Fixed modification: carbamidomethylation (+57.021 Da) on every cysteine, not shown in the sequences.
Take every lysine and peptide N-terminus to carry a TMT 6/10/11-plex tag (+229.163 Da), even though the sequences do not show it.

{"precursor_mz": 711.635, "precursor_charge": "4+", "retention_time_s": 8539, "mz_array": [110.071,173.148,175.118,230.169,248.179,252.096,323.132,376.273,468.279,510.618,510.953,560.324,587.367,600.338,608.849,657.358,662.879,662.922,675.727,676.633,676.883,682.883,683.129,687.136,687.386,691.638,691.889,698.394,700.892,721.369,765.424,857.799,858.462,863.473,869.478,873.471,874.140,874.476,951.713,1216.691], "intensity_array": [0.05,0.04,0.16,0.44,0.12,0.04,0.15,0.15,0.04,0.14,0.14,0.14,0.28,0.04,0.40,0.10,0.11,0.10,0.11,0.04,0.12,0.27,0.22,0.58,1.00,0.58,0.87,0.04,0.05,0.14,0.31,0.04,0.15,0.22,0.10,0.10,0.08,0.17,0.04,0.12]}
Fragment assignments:
| m/z | ion |
|---|---|
| 175.118 | y1 |
| 230.169 | cleaved tag |
| 560.324 | y8++ |
| 600.338 | y9-NH3++ |
| 608.849 | y9++ |
| 687.136 | precursor-H3PO4++++ |
| 687.386 | precursor-H3PO4++++ 13C |
| 691.889 | y11-H3PO4++ |
| 721.369 | b5 |
| 765.424 | b10-H3PO4++ |
| 1216.691 | y9 |
Proposed sequence: TGGFEERKPS[Phospho]PPQAGAYKR
Certainty: very likely
PTMs: phosphorylation on S10
Matched intensity: 53%
Cleavages seen: 4 of 18
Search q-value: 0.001
Taxon: Chlamydomonas reinhardtii
Measured neutral mass: 2842.511 Da

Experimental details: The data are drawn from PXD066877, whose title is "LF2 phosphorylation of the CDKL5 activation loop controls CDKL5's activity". The sample is from Chlamydomonas reinhardtii. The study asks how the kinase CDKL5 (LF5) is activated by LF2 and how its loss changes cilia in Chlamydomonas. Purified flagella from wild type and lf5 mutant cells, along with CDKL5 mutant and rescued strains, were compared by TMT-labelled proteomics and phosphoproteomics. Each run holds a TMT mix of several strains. Conditions of this sample: method: TMT 6-plex, Q Exactive Plus. Proteins were digested with trypsin. Which fragmentation method? HCD.